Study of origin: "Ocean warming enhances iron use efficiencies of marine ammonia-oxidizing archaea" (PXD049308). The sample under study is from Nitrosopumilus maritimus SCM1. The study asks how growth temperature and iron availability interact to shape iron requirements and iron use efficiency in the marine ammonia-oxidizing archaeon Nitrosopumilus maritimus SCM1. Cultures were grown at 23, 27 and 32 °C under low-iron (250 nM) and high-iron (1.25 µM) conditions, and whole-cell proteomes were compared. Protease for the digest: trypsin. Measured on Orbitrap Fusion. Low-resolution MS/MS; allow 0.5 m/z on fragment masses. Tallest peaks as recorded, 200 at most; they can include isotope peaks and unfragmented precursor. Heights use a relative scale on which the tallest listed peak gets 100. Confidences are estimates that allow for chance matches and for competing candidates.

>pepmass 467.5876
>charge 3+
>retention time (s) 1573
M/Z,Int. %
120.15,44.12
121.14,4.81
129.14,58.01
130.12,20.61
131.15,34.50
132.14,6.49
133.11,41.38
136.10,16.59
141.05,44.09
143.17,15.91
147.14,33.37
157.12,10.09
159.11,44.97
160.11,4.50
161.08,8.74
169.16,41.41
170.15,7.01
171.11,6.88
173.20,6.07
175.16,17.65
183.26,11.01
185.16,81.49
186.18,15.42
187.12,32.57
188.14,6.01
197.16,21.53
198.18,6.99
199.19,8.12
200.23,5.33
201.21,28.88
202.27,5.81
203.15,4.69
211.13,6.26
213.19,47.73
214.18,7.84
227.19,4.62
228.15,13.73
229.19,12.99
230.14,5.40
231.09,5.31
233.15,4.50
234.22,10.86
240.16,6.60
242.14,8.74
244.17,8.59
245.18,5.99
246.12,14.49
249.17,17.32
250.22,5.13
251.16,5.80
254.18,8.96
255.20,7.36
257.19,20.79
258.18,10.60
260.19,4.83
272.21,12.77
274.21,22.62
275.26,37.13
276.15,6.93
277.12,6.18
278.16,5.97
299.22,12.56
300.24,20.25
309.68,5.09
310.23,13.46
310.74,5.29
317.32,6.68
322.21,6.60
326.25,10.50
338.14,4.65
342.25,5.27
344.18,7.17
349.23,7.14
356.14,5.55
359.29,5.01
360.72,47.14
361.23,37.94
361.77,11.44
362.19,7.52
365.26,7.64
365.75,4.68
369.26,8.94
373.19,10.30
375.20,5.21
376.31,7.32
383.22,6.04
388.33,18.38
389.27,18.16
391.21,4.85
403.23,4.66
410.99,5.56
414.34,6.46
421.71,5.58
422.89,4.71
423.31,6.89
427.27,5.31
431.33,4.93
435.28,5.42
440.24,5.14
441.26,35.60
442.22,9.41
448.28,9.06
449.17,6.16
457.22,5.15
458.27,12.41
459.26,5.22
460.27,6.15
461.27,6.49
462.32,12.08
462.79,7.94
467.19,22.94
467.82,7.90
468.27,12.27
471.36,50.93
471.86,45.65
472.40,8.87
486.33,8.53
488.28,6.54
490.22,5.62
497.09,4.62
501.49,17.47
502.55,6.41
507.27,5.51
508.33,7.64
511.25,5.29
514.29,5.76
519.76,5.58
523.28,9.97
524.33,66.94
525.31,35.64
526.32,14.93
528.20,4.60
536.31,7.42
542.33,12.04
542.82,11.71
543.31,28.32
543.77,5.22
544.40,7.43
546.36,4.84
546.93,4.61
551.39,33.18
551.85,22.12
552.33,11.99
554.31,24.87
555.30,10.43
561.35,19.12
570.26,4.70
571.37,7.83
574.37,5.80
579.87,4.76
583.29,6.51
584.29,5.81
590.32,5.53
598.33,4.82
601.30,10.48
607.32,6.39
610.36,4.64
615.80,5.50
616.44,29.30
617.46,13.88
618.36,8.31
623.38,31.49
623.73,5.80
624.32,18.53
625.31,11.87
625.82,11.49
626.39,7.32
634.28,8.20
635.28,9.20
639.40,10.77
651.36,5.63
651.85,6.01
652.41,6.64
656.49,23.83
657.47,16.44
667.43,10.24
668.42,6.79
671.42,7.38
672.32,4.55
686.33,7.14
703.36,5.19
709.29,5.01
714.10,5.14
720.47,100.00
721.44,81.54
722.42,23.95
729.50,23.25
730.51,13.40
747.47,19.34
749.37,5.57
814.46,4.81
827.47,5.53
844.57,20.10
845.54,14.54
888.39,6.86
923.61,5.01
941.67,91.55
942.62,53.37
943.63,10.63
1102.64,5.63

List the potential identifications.
ADLC(cam)PDLDIIKK
Confidence in the match: very strong
Runners-up: none

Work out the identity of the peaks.
941.67	y8
129.14	y1-H2O
942.62	y8 M+1
471.36	y8^2
159.11	a2
275.26	y2
147.14	y1
551.39	y9^2
187.12	b2
616.44	y5
729.50	y6
257.19	y2-H2O
300.24	b3
844.57	y7
388.33	y3
501.49	y4
617.46	y5 M+1
730.51	y6 M+1
272.21	a3
502.55	y4 M+1
460.27	b4

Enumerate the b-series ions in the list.
b2, b3 and b4.

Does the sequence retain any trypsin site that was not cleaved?
Missed after K11; count 1.

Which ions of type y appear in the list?
y1, y2, y3, y4, y5, y6, y7, y8 and y9.